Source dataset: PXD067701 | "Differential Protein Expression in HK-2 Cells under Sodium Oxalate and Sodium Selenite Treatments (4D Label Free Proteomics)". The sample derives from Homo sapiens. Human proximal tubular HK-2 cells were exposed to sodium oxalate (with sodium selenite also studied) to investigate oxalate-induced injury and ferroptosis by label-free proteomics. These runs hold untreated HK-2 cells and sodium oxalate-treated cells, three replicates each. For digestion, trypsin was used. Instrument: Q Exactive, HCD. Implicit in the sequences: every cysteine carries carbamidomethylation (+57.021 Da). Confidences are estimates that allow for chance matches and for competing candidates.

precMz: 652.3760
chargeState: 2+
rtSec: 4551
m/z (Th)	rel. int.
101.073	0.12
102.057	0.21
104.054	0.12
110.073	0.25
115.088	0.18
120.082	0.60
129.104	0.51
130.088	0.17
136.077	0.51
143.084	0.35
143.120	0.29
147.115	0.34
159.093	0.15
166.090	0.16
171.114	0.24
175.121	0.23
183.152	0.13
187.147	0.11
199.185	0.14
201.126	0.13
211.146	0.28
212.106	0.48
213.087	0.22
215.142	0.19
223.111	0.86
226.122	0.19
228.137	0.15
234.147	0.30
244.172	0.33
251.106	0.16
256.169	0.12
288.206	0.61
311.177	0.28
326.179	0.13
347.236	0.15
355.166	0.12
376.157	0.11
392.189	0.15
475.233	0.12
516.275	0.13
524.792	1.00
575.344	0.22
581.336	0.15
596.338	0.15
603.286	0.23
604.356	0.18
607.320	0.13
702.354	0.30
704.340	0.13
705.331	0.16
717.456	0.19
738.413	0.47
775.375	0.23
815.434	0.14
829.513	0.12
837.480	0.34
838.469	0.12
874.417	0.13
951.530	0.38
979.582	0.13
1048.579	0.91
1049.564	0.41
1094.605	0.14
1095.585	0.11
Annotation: 147.12 = y_1; 234.15 = y_2; 347.24 = y_3; 575.34 = y_5; 738.41 = y_6; 837.48 = y_7; 951.53 = y_8; 1048.58 = y_9; 524.79 = y_9++; 581.34 = y_10++; 143.08 = b_2; 256.17 = b_3; 129.10 = y_1-H2O; 130.09 = y_1-NH3; 516.28 = y_9-NH3++; 115.09 = a_2; 311.18 = internal PNV; 392.19 = internal VYE; 603.29 = internal PNVYE; 702.35 = internal PNVYEV; 102.06 = Imm-E; 136.08 = Imm-Y
Likeliest peptide: AALPNVYEVISK (confident)
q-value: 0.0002
Species: Homo sapiens
Precursor neutral mass: 1302.737 Da
Stretches of unproven order: E8-V9